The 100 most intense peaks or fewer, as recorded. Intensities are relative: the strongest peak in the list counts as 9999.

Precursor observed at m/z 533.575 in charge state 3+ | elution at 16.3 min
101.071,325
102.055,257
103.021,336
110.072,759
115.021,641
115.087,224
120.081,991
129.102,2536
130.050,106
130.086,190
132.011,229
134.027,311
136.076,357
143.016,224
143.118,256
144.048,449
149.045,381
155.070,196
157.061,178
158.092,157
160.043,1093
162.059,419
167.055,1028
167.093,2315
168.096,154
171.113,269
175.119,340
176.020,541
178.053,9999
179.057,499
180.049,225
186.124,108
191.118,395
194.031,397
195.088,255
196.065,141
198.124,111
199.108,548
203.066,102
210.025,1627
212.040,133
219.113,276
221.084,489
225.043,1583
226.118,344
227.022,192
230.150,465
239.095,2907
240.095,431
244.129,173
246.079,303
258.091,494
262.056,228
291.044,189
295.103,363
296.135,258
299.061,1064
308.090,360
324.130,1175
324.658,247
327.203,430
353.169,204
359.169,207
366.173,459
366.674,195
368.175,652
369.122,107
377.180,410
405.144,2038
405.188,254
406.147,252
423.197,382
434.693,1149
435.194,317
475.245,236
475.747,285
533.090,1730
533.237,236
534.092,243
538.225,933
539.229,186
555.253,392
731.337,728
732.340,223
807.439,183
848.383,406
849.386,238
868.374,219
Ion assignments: 308.09 -> y2, 405.14 -> y3, 731.34 -> y6, 366.17 -> y6^2+, 195.09 -> b1, 324.13 -> b2, 423.20 -> b3, 538.23 -> b4, 377.18 -> b6^2+, 868.37 -> b7, 434.69 -> b7^2+, 130.05 -> y1-H2O, 405.19 -> b3-H2O, 324.66 -> b5-H2O^2+, 368.18 -> b6-H2O^2+, 167.09 -> a1, 296.14 -> a2, 327.20 -> internal PTK, 102.06 -> E immonium, 110.07 -> H immonium, 168.10 -> a1 M+1, 366.67 -> y6^2+ M+1, 406.15 -> y3 M+1, 435.19 -> b7^2+ M+1, 539.23 -> b4 M+1, 732.34 -> y6 M+1
Best candidate: [Carbamidomethyl]-HEVDKSDPTKPC[Carbamidomethyl]E
Match probability: 60%
Could also be: H[Carbamidomethyl]EVDKSDPTKPC[Carbamidomethyl]E (prob. 30%)
The peaks do not settle the modification site.
Protein match: Uncharacterized protein (BOX15_Mlig017599g1, A0A267EEH9)
Residues: 152-164

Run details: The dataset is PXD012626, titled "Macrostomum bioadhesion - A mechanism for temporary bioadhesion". The sample originates from Macrostomum lignano. Cleavage enzyme: trypsin. The mass spectrometer used was Q Exactive, with HCD as the fragmentation method.